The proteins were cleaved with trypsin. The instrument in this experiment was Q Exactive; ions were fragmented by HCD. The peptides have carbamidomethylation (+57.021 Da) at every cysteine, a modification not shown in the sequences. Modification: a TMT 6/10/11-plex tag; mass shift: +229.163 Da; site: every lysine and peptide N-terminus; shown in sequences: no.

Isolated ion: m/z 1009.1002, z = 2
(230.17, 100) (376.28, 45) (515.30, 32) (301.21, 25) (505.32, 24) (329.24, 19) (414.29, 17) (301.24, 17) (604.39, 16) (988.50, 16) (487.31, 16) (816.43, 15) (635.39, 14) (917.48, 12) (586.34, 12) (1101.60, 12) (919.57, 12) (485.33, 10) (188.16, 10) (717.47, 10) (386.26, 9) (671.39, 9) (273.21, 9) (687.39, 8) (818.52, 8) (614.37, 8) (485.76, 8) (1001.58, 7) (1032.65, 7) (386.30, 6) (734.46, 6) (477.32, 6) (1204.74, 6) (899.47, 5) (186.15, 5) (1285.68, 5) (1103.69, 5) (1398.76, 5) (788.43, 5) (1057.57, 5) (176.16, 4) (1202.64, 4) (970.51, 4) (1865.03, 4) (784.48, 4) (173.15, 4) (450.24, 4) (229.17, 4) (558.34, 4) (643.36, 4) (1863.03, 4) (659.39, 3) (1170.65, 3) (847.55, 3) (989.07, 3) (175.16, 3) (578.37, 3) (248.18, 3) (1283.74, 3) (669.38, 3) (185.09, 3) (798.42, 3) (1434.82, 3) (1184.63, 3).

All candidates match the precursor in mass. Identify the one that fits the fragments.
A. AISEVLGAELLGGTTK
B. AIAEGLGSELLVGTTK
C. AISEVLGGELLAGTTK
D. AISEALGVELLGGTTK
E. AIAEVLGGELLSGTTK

Result: B, AIAEGLGSELLVGTTK. b and y ions matched: 6 for A, 15 for B, 6 for C, 6 for D and 8 for E.

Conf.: 99%
Fragment matches: 230.17 tag ion, 273.21 a1, 301.21 b1, 376.28 y1, 386.30 a2, 414.29 b2, 477.32 y2, 485.33 b3, 578.37 y3, 614.37 b4, 635.39 y4, 671.39 b5, 734.46 y5, 784.48 b6, 847.55 y6, 1057.57 b9, 1170.65 b10, 1283.74 b11